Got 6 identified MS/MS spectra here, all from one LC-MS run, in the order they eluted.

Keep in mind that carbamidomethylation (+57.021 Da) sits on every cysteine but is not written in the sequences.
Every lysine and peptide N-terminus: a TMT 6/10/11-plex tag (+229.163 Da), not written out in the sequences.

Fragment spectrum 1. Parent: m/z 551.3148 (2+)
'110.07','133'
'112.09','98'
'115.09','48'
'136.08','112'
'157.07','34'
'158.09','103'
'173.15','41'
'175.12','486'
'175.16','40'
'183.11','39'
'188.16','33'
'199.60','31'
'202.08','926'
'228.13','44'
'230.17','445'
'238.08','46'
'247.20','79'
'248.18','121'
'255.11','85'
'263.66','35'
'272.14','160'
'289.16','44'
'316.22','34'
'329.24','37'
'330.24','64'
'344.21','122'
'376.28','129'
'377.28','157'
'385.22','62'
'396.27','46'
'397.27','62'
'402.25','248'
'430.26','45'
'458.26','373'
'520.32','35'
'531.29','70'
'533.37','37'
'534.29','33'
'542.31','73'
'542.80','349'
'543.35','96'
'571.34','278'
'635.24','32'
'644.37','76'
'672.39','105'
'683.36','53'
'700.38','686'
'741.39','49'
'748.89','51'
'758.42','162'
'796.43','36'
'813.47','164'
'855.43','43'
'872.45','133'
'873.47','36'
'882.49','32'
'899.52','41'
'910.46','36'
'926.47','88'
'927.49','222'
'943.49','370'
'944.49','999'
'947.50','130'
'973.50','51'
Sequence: NNIELNR (very likely, 95%)
Theoretical neutral mass: 1100.6141 Da | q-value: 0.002 | Observed mass: 1100.615 Da
Fragment ions:
'110.07','133' ?
'112.09','98' imm R-NH3
'115.09','48' ?
'136.08','112' ?
'157.07','34' ?
'158.09','103' y1-NH3+
'173.15','41' ?
'175.12','486' y1+
'175.16','40' ?
'183.11','39' ?
'188.16','33' ?
'199.60','31' ?
'202.08','926' ?
'228.13','44' int(NI)
'230.17','445' intact tag
'238.08','46' ?
'247.20','79' ?
'248.18','121' ?
'255.11','85' ?
'263.66','35' ?
'272.14','160' y2-NH3+
'289.16','44' y2+
'316.22','34' a1+
'329.24','37' ?
'330.24','64' ?
'344.21','122' b1+
'376.28','129' ?
'377.28','157' ?
'385.22','62' y3-NH3+
'396.27','46' ?
'397.27','62' ?
'402.25','248' y3+
'430.26','45' a2+
'458.26','373' b2+
'520.32','35' ?
'531.29','70' y4+
'533.37','37' ?
'534.29','33' ?
'542.31','73' precursor-H2O++
'542.80','349' precursor-NH3++
'543.35','96' a3+
'571.34','278' b3+
'635.24','32' ?
'644.37','76' y5+
'672.39','105' a4+
'683.36','53' b4-NH3+
'700.38','686' b4+
'741.39','49' y6-NH3+
'748.89','51' ?
'758.42','162' y6+
'796.43','36' b5-NH3+
'813.47','164' b5+
'855.43','43' ?
'872.45','133' ?
'873.47','36' ?
'882.49','32' ?
'899.52','41' ?
'910.46','36' ?
'926.47','88' ?
'927.49','222' ?
'943.49','370' ?
'944.49','999' ?
'947.50','130' ?
'973.50','51' ?

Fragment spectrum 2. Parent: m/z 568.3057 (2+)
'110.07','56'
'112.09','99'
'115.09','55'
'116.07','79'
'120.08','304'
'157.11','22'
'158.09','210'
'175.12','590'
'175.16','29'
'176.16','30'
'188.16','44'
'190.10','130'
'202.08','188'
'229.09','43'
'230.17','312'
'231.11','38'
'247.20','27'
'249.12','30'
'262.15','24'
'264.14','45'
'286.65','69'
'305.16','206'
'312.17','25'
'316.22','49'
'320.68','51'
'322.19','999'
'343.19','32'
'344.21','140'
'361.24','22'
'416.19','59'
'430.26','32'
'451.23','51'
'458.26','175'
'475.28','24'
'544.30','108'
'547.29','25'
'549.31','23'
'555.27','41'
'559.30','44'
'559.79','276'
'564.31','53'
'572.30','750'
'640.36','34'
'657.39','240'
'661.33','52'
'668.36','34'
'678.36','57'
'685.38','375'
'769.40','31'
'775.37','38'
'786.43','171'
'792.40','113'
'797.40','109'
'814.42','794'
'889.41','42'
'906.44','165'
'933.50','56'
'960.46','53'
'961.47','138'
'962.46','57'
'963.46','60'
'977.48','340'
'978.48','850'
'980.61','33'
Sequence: NNNIEFR (very likely, 95%)
Theoretical neutral mass: 1134.5985 Da | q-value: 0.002 | Observed mass: 1134.597 Da
Fragment ions:
'110.07','56' ?
'112.09','99' imm R-NH3
'115.09','55' ?
'116.07','79' ?
'120.08','304' imm F
'157.11','22' y1-H2O+
'158.09','210' y1-NH3+
'175.12','590' y1+
'175.16','29' ?
'176.16','30' ?
'188.16','44' ?
'190.10','130' ?
'202.08','188' ?
'229.09','43' int(NN)
'230.17','312' intact tag
'231.11','38' ?
'247.20','27' ?
'249.12','30' ?
'262.15','24' ?
'264.14','45' ?
'286.65','69' ?
'305.16','206' y2-NH3+
'312.17','25' ?
'316.22','49' a1+
'320.68','51' ?
'322.19','999' y2+
'343.19','32' ?
'344.21','140' b1+
'361.24','22' ?
'416.19','59' ?
'430.26','32' a2+
'451.23','51' y3+
'458.26','175' b2+
'475.28','24' ?
'544.30','108' a3+
'547.29','25' y4-NH3+
'549.31','23' ?
'555.27','41' b3-NH3+
'559.30','44' precursor-H2O++
'559.79','276' precursor-NH3++
'564.31','53' y4+
'572.30','750' b3+
'640.36','34' ?
'657.39','240' a4+
'661.33','52' y5-NH3+
'668.36','34' b4-NH3+
'678.36','57' y5+
'685.38','375' b4+
'769.40','31' ?
'775.37','38' y6-NH3+
'786.43','171' a5+
'792.40','113' y6+
'797.40','109' b5-NH3+
'814.42','794' b5+
'889.41','42' ?
'906.44','165' ?
'933.50','56' ?
'960.46','53' ?
'961.47','138' ?
'962.46','57' ?
'963.46','60' ?
'977.48','340' ?
'978.48','850' ?
'980.61','33' ?

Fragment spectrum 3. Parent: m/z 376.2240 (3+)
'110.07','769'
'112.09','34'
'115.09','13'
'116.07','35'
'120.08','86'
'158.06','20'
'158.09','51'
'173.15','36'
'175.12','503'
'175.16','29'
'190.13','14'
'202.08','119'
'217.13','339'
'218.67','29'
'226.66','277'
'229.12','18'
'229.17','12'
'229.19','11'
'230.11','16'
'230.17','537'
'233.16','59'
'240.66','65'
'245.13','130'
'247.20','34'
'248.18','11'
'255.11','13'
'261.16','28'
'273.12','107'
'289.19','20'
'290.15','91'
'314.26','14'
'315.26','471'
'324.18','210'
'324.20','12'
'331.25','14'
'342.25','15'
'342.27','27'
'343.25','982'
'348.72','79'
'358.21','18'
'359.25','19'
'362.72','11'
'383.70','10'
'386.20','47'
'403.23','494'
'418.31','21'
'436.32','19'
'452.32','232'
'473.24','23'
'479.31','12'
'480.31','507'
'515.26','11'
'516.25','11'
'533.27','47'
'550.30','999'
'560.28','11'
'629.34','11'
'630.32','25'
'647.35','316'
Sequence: IHPFLDR (very likely, 95%)
Theoretical neutral mass: 1125.6498 Da | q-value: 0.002 | Observed mass: 1125.650 Da
Fragment ions:
'110.07','769' imm H
'112.09','34' imm R-NH3
'115.09','13' ?
'116.07','35' ?
'120.08','86' imm F
'158.06','20' ?
'158.09','51' y1-NH3+
'173.15','36' ?
'175.12','503' y1+
'175.16','29' ?
'190.13','14' ?
'202.08','119' ?
'217.13','339' int(PF-CO)
'218.67','29' ?
'226.66','277' ?
'229.12','18' int(LD)
'229.17','12' ?
'229.19','11' ?
'230.11','16' ?
'230.17','537' intact tag
'233.16','59' int(FL-CO)
'240.66','65' b2++
'245.13','130' int(PF)
'247.20','34' ?
'248.18','11' ?
'255.11','13' ?
'261.16','28' int(FL)
'273.12','107' y2-NH3+
'289.19','20' b3++
'290.15','91' y2+
'314.26','14' ?
'315.26','471' a1+
'324.18','210' y5++
'324.20','12' ?
'331.25','14' ?
'342.25','15' ?
'342.27','27' ?
'343.25','982' b1+
'348.72','79' ?
'358.21','18' int(PFL)
'359.25','19' ?
'362.72','11' b4++
'383.70','10' y6-H2O++
'386.20','47' y3-NH3+
'403.23','494' y3+
'418.31','21' ?
'436.32','19' ?
'452.32','232' a2+
'473.24','23' int(PFLD)
'479.31','12' ?
'480.31','507' b2+
'515.26','11' ?
'516.25','11' ?
'533.27','47' y4-NH3+
'550.30','999' y4+
'560.28','11' ?
'629.34','11' y5-H2O+
'630.32','25' y5-NH3+
'647.35','316' y5+

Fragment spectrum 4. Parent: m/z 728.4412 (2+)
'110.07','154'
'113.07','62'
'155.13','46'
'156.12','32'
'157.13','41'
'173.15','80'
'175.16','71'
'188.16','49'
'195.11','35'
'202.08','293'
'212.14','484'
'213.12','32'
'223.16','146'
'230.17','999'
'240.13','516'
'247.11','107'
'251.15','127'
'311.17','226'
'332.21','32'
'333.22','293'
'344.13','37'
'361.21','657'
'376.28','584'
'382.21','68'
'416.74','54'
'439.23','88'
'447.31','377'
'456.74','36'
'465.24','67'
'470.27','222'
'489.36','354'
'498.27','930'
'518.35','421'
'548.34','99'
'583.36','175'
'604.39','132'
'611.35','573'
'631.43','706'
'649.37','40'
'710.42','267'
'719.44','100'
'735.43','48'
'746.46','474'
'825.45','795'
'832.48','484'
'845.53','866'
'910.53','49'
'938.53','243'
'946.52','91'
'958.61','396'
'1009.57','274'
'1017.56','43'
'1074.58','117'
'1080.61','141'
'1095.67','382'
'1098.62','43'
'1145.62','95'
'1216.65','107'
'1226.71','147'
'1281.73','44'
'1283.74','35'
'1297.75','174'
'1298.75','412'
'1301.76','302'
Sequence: MHIVDLAAK (near certain, 99%)
Theoretical neutral mass: 1454.8685 Da | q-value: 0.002 | Observed mass: 1454.868 Da
Fragment ions:
'110.07','154' imm H
'113.07','62' ?
'155.13','46' ?
'156.12','32' ?
'157.13','41' ?
'173.15','80' ?
'175.16','71' ?
'188.16','49' ?
'195.11','35' ?
'202.08','293' ?
'212.14','484' ?
'213.12','32' ?
'223.16','146' int(HI-CO)
'230.17','999' intact tag
'240.13','516' ?
'247.11','107' ?
'251.15','127' int(HI)
'311.17','226' ?
'332.21','32' ?
'333.22','293' a1+
'344.13','37' ?
'361.21','657' b1+
'376.28','584' y1+
'382.21','68' ?
'416.74','54' ?
'439.23','88' ?
'447.31','377' y2+
'456.74','36' ?
'465.24','67' int(HIVD)
'470.27','222' a2+
'489.36','354' ?
'498.27','930' b2+
'518.35','421' y3+
'548.34','99' y8++
'583.36','175' a3+
'604.39','132' ?
'611.35','573' b3+
'631.43','706' y4+
'649.37','40' ?
'710.42','267' b4+
'719.44','100' precursor-H2O++
'735.43','48' ?
'746.46','474' y5+
'825.45','795' b5+
'832.48','484' ?
'845.53','866' y6+
'910.53','49' a6+
'938.53','243' b6+
'946.52','91' ?
'958.61','396' y7+
'1009.57','274' b7+
'1017.56','43' ?
'1074.58','117' ?
'1080.61','141' b8+
'1095.67','382' y8+
'1098.62','43' ?
'1145.62','95' ?
'1216.65','107' ?
'1226.71','147' ?
'1281.73','44' ?
'1283.74','35' ?
'1297.75','174' ?
'1298.75','412' ?
'1301.76','302' ?

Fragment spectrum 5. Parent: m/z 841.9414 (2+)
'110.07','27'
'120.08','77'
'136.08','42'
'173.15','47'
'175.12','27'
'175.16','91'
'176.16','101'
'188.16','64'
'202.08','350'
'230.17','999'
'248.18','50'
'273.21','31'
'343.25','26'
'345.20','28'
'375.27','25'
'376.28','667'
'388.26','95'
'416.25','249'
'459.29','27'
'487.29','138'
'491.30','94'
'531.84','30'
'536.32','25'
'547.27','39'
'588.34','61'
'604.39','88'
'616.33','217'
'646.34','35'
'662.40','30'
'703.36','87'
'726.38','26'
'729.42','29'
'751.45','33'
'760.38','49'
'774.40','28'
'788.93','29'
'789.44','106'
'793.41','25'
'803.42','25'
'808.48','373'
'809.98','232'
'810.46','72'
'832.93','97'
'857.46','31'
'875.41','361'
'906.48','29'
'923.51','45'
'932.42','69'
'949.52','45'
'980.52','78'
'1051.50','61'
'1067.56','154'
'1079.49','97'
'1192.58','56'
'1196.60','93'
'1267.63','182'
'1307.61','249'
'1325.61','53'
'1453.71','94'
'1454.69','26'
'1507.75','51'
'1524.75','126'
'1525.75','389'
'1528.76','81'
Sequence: WAESGDGFLDK (near certain, 99%)
Theoretical neutral mass: 1681.8717 Da | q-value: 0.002 | Observed mass: 1681.868 Da
Fragment ions:
'110.07','27' ?
'120.08','77' imm F
'136.08','42' ?
'173.15','47' ?
'175.12','27' ?
'175.16','91' ?
'176.16','101' ?
'188.16','64' ?
'202.08','350' ?
'230.17','999' intact tag
'248.18','50' ?
'273.21','31' ?
'343.25','26' ?
'345.20','28' ?
'375.27','25' ?
'376.28','667' y1+
'388.26','95' a1+
'416.25','249' b1+
'459.29','27' a2+
'487.29','138' b2+
'491.30','94' y2+
'531.84','30' ?
'536.32','25' ?
'547.27','39' ?
'588.34','61' a3+
'604.39','88' y3+
'616.33','217' b3+
'646.34','35' ?
'662.40','30' ?
'703.36','87' b4+
'726.38','26' ?
'729.42','29' ?
'751.45','33' y4+
'760.38','49' b5+
'774.40','28' ?
'788.93','29' ?
'789.44','106' ?
'793.41','25' ?
'803.42','25' ?
'808.48','373' y5+
'809.98','232' ?
'810.46','72' ?
'832.93','97' precursor-H2O++
'857.46','31' ?
'875.41','361' b6+
'906.48','29' y6-NH3+
'923.51','45' y6+
'932.42','69' b7+
'949.52','45' ?
'980.52','78' y7+
'1051.50','61' a8+
'1067.56','154' y8+
'1079.49','97' b8+
'1192.58','56' b9+
'1196.60','93' y9+
'1267.63','182' y10+
'1307.61','249' b10+
'1325.61','53' ?
'1453.71','94' ?
'1454.69','26' ?
'1507.75','51' ?
'1524.75','126' ?
'1525.75','389' ?
'1528.76','81' ?

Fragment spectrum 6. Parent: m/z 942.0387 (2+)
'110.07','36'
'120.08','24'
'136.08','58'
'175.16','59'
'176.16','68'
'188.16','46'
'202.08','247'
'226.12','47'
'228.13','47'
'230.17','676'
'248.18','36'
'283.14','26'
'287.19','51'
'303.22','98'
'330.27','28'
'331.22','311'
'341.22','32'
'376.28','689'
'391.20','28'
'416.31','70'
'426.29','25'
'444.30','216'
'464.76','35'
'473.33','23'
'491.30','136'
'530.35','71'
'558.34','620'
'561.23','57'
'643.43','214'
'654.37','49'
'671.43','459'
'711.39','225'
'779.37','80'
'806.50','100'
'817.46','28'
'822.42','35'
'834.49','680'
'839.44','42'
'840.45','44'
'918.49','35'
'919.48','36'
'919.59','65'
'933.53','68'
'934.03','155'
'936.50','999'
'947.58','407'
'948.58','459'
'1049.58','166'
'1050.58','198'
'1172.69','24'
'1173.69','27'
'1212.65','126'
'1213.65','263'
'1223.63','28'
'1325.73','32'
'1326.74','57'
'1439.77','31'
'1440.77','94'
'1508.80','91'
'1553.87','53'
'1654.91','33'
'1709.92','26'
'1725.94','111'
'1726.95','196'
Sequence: TLNIYLPQGYDK (near certain, 99%)
Theoretical neutral mass: 1882.0606 Da | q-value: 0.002 | Observed mass: 1882.063 Da
Fragment ions:
'110.07','36' ?
'120.08','24' ?
'136.08','58' imm Y
'175.16','59' ?
'176.16','68' ?
'188.16','46' ?
'202.08','247' ?
'226.12','47' int(PQ)
'228.13','47' int(LN)
'230.17','676' intact tag
'248.18','36' ?
'283.14','26' int(PQG)
'287.19','51' ?
'303.22','98' a1+
'330.27','28' ?
'331.22','311' b1+
'341.22','32' int(LNI)
'376.28','689' y1+
'391.20','28' int(NIY)
'416.31','70' a2+
'426.29','25' b2-H2O+
'444.30','216' b2+
'464.76','35' ?
'473.33','23' ?
'491.30','136' y2+
'530.35','71' a3+
'558.34','620' b3+
'561.23','57' int(PQGYD)
'643.43','214' a4+
'654.37','49' y3+
'671.43','459' b4+
'711.39','225' y4+
'779.37','80' ?
'806.50','100' a5+
'817.46','28' b5-NH3+
'822.42','35' y5-NH3+
'834.49','680' b5+
'839.44','42' y5+
'840.45','44' y5+ iso1
'918.49','35' y6-H2O+
'919.48','36' y6-NH3+
'919.59','65' a6+
'933.53','68' precursor-NH3++
'934.03','155' ?
'936.50','999' y6+
'947.58','407' b6+
'948.58','459' b6+ iso1
'1049.58','166' y7+
'1050.58','198' y7+ iso1
'1172.69','24' b8+
'1173.69','27' b8+ iso1
'1212.65','126' y8+
'1213.65','263' ?
'1223.63','28' ?
'1325.73','32' y9+
'1326.74','57' ?
'1439.77','31' y10+
'1440.77','94' ?
'1508.80','91' ?
'1553.87','53' ?
'1654.91','33' ?
'1709.92','26' ?
'1725.94','111' ?
'1726.95','196' ?

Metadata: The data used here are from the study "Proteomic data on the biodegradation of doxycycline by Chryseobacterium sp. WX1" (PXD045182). Origin (species): Chryseobacterium sp. P567. Sample details: strain: WX1; material: cells; time: 24 h; medium: doxycycline degradation medium. Digest: trypsin. These are HCD spectra acquired on Orbitrap Exploris 480.